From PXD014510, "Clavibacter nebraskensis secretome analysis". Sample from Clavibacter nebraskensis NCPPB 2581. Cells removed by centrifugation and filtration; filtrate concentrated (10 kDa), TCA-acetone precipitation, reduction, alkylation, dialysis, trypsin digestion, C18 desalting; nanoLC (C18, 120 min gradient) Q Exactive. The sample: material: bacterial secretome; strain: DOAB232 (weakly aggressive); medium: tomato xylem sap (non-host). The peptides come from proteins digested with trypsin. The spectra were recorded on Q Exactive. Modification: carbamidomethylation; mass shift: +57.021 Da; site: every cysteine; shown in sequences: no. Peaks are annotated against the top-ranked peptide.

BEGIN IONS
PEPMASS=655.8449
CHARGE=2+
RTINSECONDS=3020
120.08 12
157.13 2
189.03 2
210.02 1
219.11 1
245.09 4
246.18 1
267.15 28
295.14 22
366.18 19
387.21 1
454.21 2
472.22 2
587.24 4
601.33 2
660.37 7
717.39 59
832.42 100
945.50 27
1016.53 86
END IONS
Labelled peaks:
120.08,imm. F
219.11,internal FA
246.18,y2
267.15,a2
295.14,b2
366.18,b3
660.37,y6
717.39,y7
832.42,y8
945.50,y9
1016.53,y10
Possible sequences:
1. FFAIDGPSMVVK: 0.99
Formula: C62H95N13O16S
Calculated mass: 1309.6740 Da
Precursor error: +0.9 ppm
Explained intensity: 95%
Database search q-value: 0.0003
Protein: Pyruvate dehydrogenase E1 component (aceE, A0AAI9EKC6)
Location: 867-878
Species: Clavibacter nebraskensis
Neutral mass: 1309.675 Da
Residues whose order the peaks leave open: P7-V10, V11-K12